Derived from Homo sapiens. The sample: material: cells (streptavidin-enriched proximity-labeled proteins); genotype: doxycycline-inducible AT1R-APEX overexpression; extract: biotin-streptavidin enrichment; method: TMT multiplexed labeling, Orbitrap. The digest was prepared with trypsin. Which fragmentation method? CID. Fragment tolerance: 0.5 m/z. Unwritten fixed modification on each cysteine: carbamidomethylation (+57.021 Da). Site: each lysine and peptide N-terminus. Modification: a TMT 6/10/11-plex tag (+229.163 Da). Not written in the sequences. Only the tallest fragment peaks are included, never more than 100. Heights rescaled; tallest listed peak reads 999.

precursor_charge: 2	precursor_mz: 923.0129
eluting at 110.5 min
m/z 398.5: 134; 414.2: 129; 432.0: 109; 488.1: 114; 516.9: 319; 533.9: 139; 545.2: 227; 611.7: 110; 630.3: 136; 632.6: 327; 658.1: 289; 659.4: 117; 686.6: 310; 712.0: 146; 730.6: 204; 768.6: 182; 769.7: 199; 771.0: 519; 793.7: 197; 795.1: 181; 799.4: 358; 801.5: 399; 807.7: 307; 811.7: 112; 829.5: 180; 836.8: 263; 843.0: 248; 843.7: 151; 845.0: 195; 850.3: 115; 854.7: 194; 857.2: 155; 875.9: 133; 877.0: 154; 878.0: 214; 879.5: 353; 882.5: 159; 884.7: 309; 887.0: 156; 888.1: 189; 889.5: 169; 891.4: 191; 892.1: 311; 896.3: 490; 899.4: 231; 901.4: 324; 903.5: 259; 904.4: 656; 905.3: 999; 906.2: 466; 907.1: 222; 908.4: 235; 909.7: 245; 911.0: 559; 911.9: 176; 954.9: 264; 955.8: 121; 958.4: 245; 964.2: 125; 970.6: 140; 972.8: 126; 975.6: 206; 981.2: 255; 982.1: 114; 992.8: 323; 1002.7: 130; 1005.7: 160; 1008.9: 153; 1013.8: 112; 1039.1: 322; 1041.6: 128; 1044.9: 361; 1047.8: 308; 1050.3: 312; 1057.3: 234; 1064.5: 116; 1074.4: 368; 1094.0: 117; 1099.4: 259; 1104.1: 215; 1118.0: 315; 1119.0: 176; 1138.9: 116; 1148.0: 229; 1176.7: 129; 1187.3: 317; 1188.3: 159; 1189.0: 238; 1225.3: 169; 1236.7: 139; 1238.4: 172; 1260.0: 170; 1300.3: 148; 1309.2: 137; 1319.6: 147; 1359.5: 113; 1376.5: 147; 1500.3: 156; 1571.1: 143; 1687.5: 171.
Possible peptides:
1. DSLLISADDAEVVLR | 0.90
Elemental formula: C77[13C]4H138N19[15N]O28; Precursor error: +1.0 ppm; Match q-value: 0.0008
Fragment assignments: 432.0 is b2; 545.2 is b3; 630.3 is a4; 658.1 is b4; 801.5 is y7; 1074.4 is y10; 1187.3 is y11; 1188.3 is y11 M+1; 1359.5 is b11